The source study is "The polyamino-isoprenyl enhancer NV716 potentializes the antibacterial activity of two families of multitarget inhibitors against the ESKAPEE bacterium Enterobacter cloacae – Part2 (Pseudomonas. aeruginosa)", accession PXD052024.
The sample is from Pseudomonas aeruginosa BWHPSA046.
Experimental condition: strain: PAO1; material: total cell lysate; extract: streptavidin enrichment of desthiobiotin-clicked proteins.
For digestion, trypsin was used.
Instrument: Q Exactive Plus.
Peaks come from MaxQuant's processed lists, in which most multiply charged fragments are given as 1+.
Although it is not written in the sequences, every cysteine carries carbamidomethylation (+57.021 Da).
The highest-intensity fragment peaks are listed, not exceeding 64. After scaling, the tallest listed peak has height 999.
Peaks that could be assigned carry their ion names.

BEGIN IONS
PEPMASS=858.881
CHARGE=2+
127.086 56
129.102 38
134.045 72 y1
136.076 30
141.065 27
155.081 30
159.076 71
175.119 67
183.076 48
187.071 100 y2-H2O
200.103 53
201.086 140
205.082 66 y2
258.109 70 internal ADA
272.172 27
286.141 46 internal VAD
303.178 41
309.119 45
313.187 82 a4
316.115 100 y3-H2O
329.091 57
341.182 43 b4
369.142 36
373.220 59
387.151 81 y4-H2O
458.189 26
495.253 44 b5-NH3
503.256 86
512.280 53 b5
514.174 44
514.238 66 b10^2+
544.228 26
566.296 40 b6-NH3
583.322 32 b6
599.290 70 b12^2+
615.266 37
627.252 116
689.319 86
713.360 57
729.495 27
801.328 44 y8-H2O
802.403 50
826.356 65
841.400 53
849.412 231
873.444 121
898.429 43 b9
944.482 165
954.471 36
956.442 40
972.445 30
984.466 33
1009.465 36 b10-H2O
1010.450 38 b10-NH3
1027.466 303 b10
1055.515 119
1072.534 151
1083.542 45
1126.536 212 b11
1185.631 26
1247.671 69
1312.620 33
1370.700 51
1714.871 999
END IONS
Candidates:
- SGPVK[Carbamyl]ADAEEVADAEAD (prob. 90%)
Modified residues: carbamylation on K5 | Formula: C69H109N19O32 | Backbone bonds with an ion: 9 of 16 | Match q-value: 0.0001 | Measured neutral mass: 1715.747 Da